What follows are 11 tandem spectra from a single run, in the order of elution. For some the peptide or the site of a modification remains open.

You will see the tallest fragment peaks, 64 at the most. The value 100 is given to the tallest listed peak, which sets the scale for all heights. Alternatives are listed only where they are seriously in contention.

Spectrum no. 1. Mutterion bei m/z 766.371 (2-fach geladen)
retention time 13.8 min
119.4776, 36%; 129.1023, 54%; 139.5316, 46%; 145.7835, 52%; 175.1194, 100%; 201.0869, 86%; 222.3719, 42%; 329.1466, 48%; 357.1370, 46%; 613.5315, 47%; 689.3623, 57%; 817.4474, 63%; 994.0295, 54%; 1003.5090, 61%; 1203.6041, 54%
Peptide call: AEQAEADKKAAEDR
Confidence in the match: probable
Calculated mass: 1530.7274 Da; Measured neutral mass: 1530.727 Da
Identified fragments:
175.1194  y1
689.3623  y6
817.4474  y7
1003.5090  y9
1203.6041  y11
201.0869  b2
329.1466  b3

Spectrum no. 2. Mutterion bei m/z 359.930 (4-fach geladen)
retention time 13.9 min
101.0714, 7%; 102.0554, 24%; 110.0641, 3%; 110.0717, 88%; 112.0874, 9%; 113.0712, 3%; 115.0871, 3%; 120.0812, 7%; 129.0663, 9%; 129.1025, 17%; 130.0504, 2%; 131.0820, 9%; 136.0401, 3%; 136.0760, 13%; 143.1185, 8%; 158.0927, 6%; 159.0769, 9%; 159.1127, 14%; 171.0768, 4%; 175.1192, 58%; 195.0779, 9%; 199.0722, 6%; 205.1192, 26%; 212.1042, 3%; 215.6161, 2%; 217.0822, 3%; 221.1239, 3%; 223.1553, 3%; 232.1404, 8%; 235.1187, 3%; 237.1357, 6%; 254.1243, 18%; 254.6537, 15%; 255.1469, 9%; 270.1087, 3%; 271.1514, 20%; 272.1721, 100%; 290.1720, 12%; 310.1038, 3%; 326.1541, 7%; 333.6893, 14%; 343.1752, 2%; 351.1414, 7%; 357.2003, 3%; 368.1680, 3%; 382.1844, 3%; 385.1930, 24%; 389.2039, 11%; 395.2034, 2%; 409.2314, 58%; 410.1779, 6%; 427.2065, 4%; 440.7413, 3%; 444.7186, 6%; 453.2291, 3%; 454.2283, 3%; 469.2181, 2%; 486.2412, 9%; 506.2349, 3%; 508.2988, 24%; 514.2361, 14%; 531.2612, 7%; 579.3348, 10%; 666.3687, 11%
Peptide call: NRNEQESAVHPR
Confidence in the match: confident
Calculated mass: 1435.6916 Da; Measured neutral mass: 1435.691 Da
Identified fragments:
175.1192  y1
272.1721  y2
409.2314  y3
205.1192  y3^2+
508.2988  y4
254.6537  y4^2+
579.3348  y5
290.1720  y5^2+
666.3687  y6
333.6893  y6^2+
271.1514  b2
385.1930  b3
514.2361  b4
158.0927  y1-NH3
255.1469  y2-NH3
389.2039  y7-H2O^2+
453.2291  y8-H2O^2+
254.1243  b2-NH3
368.1680  b3-NH3
357.2003  a3
486.2412  a4
131.0820  int. SA-CO
159.0769  int. SA
199.0722  int. ES-H2O
217.0822  int. ES
235.1187  int. HP
237.1357  int. VH
395.2034  int. SAVH
101.0714  imm Q
102.0554  imm E
110.0717  imm H
112.0874  imm R-NH3

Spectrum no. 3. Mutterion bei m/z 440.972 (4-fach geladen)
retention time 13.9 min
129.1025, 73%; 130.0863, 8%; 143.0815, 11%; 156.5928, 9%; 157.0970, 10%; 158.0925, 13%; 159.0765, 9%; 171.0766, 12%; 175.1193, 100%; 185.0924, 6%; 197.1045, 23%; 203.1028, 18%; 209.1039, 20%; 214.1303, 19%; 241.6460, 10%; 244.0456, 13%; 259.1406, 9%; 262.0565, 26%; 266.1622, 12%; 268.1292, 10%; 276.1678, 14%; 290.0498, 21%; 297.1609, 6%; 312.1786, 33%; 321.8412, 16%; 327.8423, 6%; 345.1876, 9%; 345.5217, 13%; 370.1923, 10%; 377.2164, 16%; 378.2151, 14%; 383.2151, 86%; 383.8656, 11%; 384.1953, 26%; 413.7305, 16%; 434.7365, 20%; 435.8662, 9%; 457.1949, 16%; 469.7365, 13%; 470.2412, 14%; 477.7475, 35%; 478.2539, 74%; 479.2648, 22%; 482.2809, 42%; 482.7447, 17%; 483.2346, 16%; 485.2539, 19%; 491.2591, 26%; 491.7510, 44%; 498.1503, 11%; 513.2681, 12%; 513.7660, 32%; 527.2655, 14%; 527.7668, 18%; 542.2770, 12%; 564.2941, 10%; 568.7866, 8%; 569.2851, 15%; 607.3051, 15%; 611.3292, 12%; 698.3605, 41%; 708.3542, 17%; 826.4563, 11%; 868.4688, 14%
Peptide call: GRPGEGRGNTATETTTR
Confidence in the match: confident
Calculated mass: 1759.8561 Da; Measured neutral mass: 1759.859 Da
Identified fragments:
175.1193  y1
276.1678  y2
377.2164  y3
607.3051  y5
708.3542  y6
214.1303  b2
384.1953  b8^2+
491.7510  b10^2+
527.2655  b11^2+
158.0925  y1-NH3
259.1406  y2-NH3
197.1045  b2-NH3
482.7447  b10-H2O^2+
483.2346  b10-NH3^2+
568.7866  b12-H2O^2+
527.7668  b11^2+ iso1

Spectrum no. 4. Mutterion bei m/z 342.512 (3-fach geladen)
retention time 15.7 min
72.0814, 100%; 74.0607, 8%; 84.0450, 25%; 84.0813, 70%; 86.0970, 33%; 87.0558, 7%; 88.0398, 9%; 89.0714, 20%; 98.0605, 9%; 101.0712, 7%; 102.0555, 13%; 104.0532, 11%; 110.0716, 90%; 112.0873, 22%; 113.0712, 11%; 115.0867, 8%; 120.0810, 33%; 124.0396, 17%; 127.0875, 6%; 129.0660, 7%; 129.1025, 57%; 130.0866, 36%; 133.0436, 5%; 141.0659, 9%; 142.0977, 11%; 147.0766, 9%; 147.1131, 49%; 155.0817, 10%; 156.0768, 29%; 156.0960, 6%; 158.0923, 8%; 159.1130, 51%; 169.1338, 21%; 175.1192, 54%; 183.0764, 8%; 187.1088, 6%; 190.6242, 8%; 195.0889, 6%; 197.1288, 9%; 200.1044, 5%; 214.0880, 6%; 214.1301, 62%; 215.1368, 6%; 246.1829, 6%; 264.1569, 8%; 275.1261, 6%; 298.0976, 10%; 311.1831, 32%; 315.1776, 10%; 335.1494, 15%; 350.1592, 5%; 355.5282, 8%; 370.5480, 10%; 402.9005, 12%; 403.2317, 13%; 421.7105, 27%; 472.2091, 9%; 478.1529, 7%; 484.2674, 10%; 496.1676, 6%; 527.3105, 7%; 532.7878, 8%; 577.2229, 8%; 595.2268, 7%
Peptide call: AQC[Carbamidomethyl]HSVPVK
Confidence in the match: likely
Measured neutral mass: 1024.514 Da
Identified fragments:
147.1131  y1
74.0607  y1^2+
246.1829  y2
200.1044  b2
129.1025  y1-H2O
130.0866  y1-NH3
183.0764  b2-NH3
72.0814  imm V
84.0450  imm Q-NH3
84.0813  imm K-NH3
101.0712  imm Q
110.0716  imm H
133.0436  imm C(cam)

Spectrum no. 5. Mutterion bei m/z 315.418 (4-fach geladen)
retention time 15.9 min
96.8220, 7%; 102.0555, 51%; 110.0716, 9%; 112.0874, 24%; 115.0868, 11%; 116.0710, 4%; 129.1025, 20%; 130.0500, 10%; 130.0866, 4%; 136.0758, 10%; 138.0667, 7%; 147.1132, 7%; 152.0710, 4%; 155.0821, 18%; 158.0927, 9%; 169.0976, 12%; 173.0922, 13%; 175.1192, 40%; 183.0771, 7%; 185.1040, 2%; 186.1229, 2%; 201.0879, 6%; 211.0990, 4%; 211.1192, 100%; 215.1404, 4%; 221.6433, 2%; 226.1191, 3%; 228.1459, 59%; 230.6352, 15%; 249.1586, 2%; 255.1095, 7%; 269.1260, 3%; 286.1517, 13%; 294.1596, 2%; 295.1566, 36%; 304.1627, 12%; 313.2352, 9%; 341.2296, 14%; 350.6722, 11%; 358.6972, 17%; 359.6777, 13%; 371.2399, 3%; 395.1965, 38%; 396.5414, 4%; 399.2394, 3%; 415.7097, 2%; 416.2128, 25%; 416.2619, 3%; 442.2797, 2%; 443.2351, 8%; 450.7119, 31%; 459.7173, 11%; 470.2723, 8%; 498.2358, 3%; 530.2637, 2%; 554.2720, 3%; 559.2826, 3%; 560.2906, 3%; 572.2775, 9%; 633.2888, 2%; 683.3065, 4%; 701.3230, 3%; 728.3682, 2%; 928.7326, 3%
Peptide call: ARLEAEERER
Confidence in the match: confident
Calculated mass: 1257.6426 Da; Measured neutral mass: 1257.643 Da
Identified fragments:
175.1192  y1
304.1627  y2
230.6352  y3^2+
295.1566  y4^2+
359.6777  y5^2+
395.1965  y6^2+
459.7173  y7^2+
396.5414  y9^3+
228.1459  b2
341.2296  b3
470.2723  b4
158.0927  y1-NH3
286.1517  y2-H2O
443.2351  y3-NH3
572.2775  y4-NH3
701.3230  y5-NH3
350.6722  y5-H2O^2+
450.7119  y7-H2O^2+
211.1192  b2-NH3
313.2352  a3
442.2797  a4
173.0922  int. EA-CO
183.0771  int. EA-H2O
201.0879  int. EA
102.0555  imm E
112.0874  imm R-NH3

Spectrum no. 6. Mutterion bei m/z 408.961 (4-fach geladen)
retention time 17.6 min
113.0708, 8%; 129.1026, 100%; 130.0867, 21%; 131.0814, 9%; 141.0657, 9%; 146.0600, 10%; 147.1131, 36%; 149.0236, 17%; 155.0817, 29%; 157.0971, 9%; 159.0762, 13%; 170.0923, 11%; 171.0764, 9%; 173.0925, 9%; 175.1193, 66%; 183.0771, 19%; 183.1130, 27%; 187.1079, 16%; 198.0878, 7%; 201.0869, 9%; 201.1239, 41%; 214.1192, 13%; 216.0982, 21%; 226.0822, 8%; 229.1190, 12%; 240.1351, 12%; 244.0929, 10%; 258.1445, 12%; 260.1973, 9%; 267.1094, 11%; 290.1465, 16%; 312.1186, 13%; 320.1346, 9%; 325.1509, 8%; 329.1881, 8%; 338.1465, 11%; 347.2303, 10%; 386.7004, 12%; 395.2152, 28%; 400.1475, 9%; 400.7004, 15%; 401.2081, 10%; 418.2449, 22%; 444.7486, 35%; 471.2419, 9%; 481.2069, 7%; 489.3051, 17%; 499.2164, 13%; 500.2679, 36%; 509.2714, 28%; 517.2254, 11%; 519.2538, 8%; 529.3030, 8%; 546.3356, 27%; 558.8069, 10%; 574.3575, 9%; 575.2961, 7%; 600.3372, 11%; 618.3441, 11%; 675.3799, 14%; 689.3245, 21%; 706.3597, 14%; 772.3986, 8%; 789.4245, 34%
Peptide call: VGGTSDVEVNEKKDR
Confidence in the match: confident
Calculated mass: 1631.8115 Da; Measured neutral mass: 1631.815 Da
Identified fragments:
175.1193  y1
290.1465  y2
418.2449  y3
546.3356  y4
675.3799  y5
789.4245  y6
395.2152  y6^2+
444.7486  y7^2+
509.2714  y8^2+
558.8069  y9^2+
157.0971  b2
214.1192  b3
517.2254  b6
329.1881  y5-H2O^2+
772.3986  y6-NH3
386.7004  y6-NH3^2+
500.2679  y8-H2O^2+
499.2164  b6-H2O
129.1026  a2
131.0814  int. GT-CO
141.0657  int. GT-H2O
159.0762  int. GT
198.0878  int. GGT-H2O
201.1239  int. VE-CO
216.0982  int. GGT
226.0822  int. NE-H2O
229.1190  int. VE
240.1351  int. EK-H2O
244.0929  int. NE
258.1445  int. EK

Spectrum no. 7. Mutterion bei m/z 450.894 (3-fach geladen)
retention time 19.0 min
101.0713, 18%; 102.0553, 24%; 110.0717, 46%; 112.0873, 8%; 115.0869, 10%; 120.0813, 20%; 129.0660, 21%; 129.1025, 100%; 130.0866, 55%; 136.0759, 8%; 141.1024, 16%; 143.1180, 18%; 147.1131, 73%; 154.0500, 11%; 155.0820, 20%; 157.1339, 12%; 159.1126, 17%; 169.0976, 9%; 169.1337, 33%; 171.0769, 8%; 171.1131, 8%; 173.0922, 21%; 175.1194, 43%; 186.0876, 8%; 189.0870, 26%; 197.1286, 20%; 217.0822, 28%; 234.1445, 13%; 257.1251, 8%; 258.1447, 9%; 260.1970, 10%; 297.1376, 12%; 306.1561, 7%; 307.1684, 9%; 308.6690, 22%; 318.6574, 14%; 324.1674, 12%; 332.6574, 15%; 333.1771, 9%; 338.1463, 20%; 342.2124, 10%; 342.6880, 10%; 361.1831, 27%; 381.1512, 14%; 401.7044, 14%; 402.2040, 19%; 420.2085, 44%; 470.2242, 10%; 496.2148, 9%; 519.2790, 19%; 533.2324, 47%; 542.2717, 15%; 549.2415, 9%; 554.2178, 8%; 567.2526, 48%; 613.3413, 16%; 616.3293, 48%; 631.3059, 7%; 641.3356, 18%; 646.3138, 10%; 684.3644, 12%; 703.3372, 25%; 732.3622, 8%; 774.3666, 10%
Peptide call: KSEGLTQSMVDR
Confidence in the match: probable
Calculated mass: 1349.6609 Da; Measured neutral mass: 1349.660 Da
Identified fragments:
175.1194  y1
173.0922  b3^2+
402.2040  b4
258.1447  b5^2+
616.3293  b6
308.6690  b6^2+
101.0713  imm Q
102.0553  imm E
112.0873  imm R-NH3

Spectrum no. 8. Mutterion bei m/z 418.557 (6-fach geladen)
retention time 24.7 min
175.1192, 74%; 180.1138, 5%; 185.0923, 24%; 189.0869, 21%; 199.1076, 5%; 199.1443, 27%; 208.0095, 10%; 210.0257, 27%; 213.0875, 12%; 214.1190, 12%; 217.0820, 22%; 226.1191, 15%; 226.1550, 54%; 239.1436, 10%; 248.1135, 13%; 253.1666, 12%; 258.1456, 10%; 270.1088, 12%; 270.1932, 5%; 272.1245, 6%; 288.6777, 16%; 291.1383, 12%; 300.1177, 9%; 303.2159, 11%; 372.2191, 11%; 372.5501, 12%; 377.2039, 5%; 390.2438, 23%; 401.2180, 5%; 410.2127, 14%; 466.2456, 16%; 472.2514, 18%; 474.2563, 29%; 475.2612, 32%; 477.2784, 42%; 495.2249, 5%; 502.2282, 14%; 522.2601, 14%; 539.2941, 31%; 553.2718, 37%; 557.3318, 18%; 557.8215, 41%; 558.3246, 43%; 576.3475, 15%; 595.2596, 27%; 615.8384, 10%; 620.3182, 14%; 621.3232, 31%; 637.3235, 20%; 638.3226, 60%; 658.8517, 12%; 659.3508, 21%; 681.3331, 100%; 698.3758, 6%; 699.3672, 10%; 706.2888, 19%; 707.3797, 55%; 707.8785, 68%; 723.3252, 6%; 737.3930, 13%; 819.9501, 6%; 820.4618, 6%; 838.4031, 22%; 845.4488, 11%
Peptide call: TPDGNKSPAPKPSDLRPGDVSSKR
Confidence in the match: probable
Calculated mass: 2505.2936 Da; Measured neutral mass: 2505.298 Da
Identified fragments:
175.1192  y1
303.2159  y2
390.2438  y3
477.2784  y4
239.1436  y4^2+
576.3475  y5
288.6777  y5^2+
845.4488  y8
557.8215  y10^2+
372.2191  y10^3+
658.8517  y12^2+
707.3797  y13^2+
819.9501  y15^2+
199.1076  b2
698.3758  y13-H2O^2+
270.1088  int. PDG
272.1245  int. GDV
300.1177  int. PSD
472.2514  int. SDLR
372.5501  y10^3+ iso1
558.3246  y10^2+ iso1
707.8785  y13^2+ iso1

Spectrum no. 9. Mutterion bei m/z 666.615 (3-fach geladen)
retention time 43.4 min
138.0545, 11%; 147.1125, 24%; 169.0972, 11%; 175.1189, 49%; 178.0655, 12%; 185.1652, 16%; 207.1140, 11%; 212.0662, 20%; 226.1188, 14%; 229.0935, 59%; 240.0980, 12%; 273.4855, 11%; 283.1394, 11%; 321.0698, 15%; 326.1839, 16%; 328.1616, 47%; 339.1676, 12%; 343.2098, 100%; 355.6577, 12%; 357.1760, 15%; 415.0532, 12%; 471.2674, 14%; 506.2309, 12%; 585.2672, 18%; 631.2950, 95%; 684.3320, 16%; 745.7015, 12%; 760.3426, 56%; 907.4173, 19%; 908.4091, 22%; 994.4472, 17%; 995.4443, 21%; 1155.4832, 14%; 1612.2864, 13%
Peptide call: NNVEQVC[Carbamidomethyl]C[Carbamidomethyl]SFEC[Carbamidomethyl]QPAR
Confidence in the match: confident
Calculated mass: 1996.8190 Da; Measured neutral mass: 1996.823 Da
Identified fragments:
175.1189  y1
343.2098  y3
471.2674  y4
631.2950  y5
760.3426  y6
907.4173  y7
994.4472  y8
229.0935  b2
328.1616  b3
585.2672  b5
684.3320  b6
326.1839  y3-NH3
212.0662  b2-NH3
169.0972  int. PA
226.1188  int. QP
321.0698  int. C[Carbamidomethyl]C[Carbamidomethyl]
339.1676  int. VEQ-H2O
357.1760  int. VEQ
995.4443  y8 iso1

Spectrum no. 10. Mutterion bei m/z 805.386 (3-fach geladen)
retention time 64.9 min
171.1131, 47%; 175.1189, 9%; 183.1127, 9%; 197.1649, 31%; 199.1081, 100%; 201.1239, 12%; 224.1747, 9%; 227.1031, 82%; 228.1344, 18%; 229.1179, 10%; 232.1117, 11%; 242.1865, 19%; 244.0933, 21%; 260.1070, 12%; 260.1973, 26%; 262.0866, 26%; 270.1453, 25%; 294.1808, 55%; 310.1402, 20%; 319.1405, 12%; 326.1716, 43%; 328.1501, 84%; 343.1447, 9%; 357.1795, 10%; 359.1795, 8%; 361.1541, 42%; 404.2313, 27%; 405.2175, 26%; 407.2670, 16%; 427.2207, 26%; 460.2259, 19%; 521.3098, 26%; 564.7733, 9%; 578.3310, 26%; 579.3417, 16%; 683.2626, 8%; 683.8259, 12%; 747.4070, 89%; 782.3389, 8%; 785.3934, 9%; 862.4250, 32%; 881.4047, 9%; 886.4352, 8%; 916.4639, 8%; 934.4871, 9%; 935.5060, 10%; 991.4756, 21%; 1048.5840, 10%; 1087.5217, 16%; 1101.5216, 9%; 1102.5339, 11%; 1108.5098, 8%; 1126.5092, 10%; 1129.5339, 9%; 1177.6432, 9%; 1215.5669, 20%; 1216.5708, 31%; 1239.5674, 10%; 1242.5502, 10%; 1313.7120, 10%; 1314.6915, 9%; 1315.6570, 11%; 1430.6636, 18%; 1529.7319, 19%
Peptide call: TPEVTC[Carbamidomethyl]VVVDVSHEDPEVQFK
Confidence in the match: probable
Calculated mass: 2413.1471 Da; Measured neutral mass: 2413.136 Da
Identified fragments:
294.1808  y2
521.3098  y4
747.4070  y6
862.4250  y7
991.4756  y8
564.7733  y9^2+
1215.5669  y10
199.1081  b2
328.1501  b3
427.2207  b4
886.4352  b8
404.2313  y3-H2O
405.2175  y3-NH3
310.1402  b3-H2O
171.1131  a2
183.1127  int. VT-H2O
201.1239  int. VT
227.1031  int. PE
228.1344  int. VQ
229.1179  int. EV
232.1117  int. C[Carbamidomethyl]V-CO
260.1070  int. C[Carbamidomethyl]V
262.0866  int. TC[Carbamidomethyl]
326.1716  int. PEV
343.1447  int. VTC[Carbamidomethyl]-H2O
357.1795  int. EVQ
361.1541  int. VTC[Carbamidomethyl]
460.2259  int. VTC[Carbamidomethyl]V

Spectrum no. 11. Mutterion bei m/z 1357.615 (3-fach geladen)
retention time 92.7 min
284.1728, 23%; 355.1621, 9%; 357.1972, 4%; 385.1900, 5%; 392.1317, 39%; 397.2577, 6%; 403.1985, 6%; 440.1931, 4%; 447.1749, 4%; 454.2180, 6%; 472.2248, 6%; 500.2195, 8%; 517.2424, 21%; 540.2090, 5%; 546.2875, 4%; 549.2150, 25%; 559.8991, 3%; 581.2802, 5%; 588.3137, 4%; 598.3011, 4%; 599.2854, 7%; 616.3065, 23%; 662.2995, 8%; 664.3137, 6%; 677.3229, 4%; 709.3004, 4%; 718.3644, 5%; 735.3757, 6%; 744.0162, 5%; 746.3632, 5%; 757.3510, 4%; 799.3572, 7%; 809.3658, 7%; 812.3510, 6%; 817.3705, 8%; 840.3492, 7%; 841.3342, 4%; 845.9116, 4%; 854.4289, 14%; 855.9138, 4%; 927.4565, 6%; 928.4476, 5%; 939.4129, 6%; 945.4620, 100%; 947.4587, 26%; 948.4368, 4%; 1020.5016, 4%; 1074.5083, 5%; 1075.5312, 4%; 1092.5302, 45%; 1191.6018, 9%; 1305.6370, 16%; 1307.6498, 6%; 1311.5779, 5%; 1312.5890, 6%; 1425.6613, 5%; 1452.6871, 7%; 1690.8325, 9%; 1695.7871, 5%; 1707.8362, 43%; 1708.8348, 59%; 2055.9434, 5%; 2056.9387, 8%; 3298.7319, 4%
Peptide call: MMEMFGLVEKDFSSVEGVSMEPGTFNVFPC[Carbamidomethyl]YQLHK
Confidence in the match: probable
Calculated mass: 4069.8433 Da; Measured neutral mass: 4069.823 Da
Identified fragments:
284.1728  y2
397.2577  y3
945.4620  y7
1092.5302  y8
1191.6018  y9
1305.6370  y10
1707.8362  y14
854.4289  y14^2+
392.1317  b3
840.3492  b7
939.4129  b8
1311.5779  b11
928.4476  y7-NH3
1690.8325  y14-NH3
845.9116  y14-NH3^2+
812.3510  a7
403.1985  int. PGTF
517.2424  int. PGTFN
549.2150  int. PC[Carbamidomethyl]YQ
616.3065  int. PGTFNV
662.2995  int. PC[Carbamidomethyl]YQL
799.3572  int. PC[Carbamidomethyl]YQLH
1312.5890  b11 iso1
1708.8348  y14 iso1

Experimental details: Sample source (organism): Homo sapiens. Recorded for this sample: material: prostate tissue; clinical group: benign prostatic hyperplasia. The peptides come from proteins digested with trypsin. The fragmentation method was HCD, and the measurements were made on Q Exactive.